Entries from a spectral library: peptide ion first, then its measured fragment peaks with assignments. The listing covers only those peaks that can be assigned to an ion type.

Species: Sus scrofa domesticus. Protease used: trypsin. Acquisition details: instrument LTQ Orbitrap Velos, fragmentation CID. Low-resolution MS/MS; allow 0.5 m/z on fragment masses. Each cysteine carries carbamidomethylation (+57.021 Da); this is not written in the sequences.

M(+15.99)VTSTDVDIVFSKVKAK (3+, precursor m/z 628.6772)
219.07	209	a2
247.12	190	b2
348.37	60	b3
445.53	33	y4
675.31	38	y12(2+)
725.58	98	y13(2+)
769.05	164	y14(2+)
807.67	41	y7
810.57	119	y15-H2O(2+)
819.81	999	y15(2+)
834.06	30	b15(2+)
Confidence in the match: 0.99